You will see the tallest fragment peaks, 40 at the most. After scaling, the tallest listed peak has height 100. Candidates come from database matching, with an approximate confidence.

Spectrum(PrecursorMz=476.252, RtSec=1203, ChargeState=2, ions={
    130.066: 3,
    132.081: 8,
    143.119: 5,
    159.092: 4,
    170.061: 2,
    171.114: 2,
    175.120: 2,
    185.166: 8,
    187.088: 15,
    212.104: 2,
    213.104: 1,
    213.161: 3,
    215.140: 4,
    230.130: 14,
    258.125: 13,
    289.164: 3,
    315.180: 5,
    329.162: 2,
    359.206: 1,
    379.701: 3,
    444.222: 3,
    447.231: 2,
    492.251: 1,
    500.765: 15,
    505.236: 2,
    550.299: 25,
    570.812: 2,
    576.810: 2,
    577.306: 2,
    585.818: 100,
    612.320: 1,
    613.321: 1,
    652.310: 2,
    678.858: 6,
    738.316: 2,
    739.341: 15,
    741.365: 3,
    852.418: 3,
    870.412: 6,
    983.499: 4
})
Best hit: VLSFTDNR (prob. 0.90)
PTMs: none; Calculated mass: 950.4821 Da; Measured neutral mass: 950.489 Da; Residues whose order the peaks leave open: T5-D6
What each peak is: 175.120 (y1) | 185.166 (a2) | 213.161 (b2) | 289.164 (y2) | 505.236 (y4) | 652.310 (y5) | 739.341 (y6) | 852.418 (y7)

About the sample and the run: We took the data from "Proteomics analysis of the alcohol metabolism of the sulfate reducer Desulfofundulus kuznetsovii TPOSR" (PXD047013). Sampled organism(s): Desulfofundulus sp. TPOSR. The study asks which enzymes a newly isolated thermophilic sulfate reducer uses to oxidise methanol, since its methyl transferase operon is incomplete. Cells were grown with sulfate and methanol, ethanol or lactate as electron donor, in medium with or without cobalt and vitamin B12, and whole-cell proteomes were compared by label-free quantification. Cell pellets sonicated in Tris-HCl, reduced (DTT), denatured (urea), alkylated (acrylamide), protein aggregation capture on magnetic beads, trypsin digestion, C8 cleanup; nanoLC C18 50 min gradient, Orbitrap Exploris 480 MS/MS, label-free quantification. Conditions of this sample: strain: TPOSR (DSM 110707); genome: GCF_011393055.1; material: cells; treatment: methanol (20 mM) as electron donor; time: mid-exponential phase. The peptides come from proteins digested with trypsin. Fragmentation was carried out by HCD, with Orbitrap Exploris 480 as the instrument.